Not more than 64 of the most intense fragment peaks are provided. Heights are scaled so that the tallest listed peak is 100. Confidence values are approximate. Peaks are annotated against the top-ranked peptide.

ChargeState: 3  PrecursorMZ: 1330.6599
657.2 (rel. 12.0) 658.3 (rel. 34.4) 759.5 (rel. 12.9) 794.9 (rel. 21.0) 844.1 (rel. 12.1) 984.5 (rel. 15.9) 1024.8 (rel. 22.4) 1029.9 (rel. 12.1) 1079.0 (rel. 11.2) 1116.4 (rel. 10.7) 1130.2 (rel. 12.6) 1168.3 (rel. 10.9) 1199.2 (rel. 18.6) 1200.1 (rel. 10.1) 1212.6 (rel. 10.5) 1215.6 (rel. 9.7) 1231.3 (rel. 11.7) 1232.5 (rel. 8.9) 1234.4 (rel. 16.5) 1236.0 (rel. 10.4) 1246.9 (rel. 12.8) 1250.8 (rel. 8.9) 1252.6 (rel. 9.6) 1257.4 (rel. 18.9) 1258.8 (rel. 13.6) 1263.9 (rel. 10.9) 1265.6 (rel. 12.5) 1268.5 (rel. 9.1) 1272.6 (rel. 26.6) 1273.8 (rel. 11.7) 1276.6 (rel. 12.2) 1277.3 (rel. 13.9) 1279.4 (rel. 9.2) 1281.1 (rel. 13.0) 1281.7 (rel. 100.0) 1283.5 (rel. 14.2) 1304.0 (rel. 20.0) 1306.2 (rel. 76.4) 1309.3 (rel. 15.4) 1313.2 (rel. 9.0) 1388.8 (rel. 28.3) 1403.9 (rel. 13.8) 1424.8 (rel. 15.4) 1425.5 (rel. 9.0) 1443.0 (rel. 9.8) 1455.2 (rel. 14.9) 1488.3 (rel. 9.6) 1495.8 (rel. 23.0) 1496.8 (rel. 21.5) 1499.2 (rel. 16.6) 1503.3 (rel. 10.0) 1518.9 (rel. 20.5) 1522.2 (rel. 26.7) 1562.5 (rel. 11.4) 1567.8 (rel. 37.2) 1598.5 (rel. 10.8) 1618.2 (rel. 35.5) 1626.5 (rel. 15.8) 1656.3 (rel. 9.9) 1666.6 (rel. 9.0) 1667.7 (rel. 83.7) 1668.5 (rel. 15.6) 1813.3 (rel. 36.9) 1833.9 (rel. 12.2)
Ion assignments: 844.1: y12++, 1079.0: y16++, 1283.5: y21++, 1455.2: y24++, 1567.8: y27++, 1666.6: y29++, 658.3: b4, 759.5: b5, 984.5: b8, 1424.8: b12, 1495.8: b13, 1833.9: b17, 1388.8: b23++, 1116.4: y10-H3PO4, 1518.9: y27-H3PO4++, 1618.2: y29-H3PO4++, 1199.2: y20-H3PO4++ or y19++
Proposed peptides:
1) (tmt)-LTVDTPGAPETLAPVAAPEEDK(tmt)DSEAEVEVES(ph)R (toss-up, 60%)
2) (tmt)-LTVDTPGAPETLAPVAAPEEDK(tmt)DS(ph)EAEVEVESR (long shot, 25%)
Positional isomers that this scan does not fully resolve.
Source protein: Ski oncogene (SKI, P12755)
Protein positions: 457-489
Taxon: Homo sapiens
Neutral mass: 3988.958 Da

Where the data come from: Sample: Homo sapiens. Recorded for this sample: strain: HEK293T; material: cells; extract: phosphopeptide enrichment (Fe-NTA); fraction: 5. Digestion was done with trypsin. For these measurements the instrument was Orbitrap Fusion Lumos and fragmentation was done by CID. Fragment tolerance: 0.5 m/z.